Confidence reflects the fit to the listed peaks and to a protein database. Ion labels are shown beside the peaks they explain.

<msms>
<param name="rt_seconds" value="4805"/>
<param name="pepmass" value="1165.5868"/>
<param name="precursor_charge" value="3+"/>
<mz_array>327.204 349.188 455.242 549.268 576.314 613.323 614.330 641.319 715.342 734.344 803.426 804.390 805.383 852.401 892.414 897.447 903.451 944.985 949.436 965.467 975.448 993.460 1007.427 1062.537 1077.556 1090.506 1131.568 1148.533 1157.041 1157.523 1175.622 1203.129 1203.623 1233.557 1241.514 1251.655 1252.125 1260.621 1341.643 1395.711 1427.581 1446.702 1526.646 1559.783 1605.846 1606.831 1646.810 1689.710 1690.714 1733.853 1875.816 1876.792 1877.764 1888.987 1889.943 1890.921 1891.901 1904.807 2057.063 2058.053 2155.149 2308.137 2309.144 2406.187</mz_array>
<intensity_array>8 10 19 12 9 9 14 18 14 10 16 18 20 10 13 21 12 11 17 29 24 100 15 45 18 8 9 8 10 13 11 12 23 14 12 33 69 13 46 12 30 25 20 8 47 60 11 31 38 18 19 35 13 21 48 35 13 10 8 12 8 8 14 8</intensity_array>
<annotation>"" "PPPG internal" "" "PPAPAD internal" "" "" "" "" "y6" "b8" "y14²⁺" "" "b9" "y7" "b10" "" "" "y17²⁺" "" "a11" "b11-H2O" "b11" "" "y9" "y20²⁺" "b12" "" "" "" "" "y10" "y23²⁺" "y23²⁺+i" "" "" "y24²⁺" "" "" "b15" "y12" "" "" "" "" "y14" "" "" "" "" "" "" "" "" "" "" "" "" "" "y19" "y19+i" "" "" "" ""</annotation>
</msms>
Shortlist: {"RSSSSSAAASTPPPGPPAPADPLGYLPLHGGYQYK": "fairly high"}
PTMs: none | Chemical formula: C157H236N42O49 | Error: +3.4 ppm | Backbone bonds with an ion: 14 of 34 | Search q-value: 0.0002 | From protein: Putative RNA-binding protein 15B (RBM15B, Q8NDT2) | Protein's organism: Homo sapiens | Observed mass: 3493.739 Da | Residues the ladder does not order: R1-A8, P13-G15, P17-A18, P19-D21, P22-L23, G24-Y25, P27-L28, G30-K35

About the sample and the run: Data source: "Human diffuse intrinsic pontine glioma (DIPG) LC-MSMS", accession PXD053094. Sample source (organism): Homo sapiens. Peptides were generated by digestion with trypsin. Fragmentation was carried out by HCD, with Q Exactive HF as the instrument.